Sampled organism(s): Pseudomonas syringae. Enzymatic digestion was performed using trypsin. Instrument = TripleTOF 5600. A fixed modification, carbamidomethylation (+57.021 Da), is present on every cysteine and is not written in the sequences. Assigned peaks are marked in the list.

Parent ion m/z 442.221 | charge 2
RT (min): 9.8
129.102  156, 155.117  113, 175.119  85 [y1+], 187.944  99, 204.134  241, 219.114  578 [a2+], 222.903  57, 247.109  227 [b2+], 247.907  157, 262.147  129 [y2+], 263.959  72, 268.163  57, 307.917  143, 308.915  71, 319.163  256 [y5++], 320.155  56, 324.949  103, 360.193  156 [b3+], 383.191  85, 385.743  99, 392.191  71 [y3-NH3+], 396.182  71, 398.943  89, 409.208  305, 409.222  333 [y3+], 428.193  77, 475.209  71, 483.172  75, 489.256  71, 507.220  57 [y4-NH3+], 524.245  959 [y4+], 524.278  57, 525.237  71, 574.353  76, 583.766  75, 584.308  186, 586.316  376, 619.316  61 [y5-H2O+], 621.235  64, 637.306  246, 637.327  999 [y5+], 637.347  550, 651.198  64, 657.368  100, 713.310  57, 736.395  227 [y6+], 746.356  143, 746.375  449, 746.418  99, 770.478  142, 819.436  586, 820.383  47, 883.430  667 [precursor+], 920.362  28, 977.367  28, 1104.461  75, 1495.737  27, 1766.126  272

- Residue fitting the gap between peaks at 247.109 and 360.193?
  gap=113.084; residue=leucine or isoleucine (L/I); residue mass=113.084

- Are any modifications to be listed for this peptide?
  Yes (oxidation on M1).

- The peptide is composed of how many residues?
  Residue count: 7.

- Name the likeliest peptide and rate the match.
  M[Oxidation]VIDFSR (0.99)